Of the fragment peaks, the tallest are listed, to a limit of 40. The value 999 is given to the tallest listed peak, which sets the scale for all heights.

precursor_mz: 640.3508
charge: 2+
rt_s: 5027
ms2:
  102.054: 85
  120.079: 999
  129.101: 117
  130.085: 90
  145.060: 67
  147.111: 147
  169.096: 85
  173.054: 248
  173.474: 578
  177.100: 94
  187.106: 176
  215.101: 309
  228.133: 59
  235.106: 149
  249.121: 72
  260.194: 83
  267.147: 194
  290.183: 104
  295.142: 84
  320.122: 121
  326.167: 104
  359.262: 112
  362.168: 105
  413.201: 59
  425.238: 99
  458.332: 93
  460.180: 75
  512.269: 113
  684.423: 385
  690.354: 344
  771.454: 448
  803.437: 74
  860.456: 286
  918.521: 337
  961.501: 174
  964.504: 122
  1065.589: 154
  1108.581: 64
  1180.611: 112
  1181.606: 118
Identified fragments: y1 at 147.111, y2 at 260.194, y3 at 359.262, y4 at 458.332, y6 at 684.423, y7 at 771.454, y8 at 918.521, y9 at 1065.589, y10 at 1180.611, b2 at 215.101, b3 at 362.168, y1-H2O at 129.101, y1-NH3 at 130.085, a2 at 187.106, internal FS at 235.106, internal FF-CO at 267.147, internal FF at 295.142, internal PEV at 326.167, internal SPEV at 413.201, internal PEVV at 425.238, imm(E) at 102.054, imm(F) at 120.079, y10 iso1 at 1181.606
Candidates, best first:
- VDFFSPEVVIK (confidence 0.99)
Mods: none
Elemental formula: C62H94N12O17
Calculated mass: 1278.6860 Da
Share of listed intensity explained: 63%
Cleavages seen: 9 of 10
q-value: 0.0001
Measured neutral mass: 1278.687 Da

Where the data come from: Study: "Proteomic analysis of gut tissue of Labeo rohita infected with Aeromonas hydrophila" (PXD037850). The sample analysed here came from Labeo rohita. Recorded for this sample: material: intestine tissue; treatment: vehicle (PBS injection); time: 48 hours post infection. The proteins were cleaved with trypsin. Data were collected with HCD fragmentation on Orbitrap Fusion.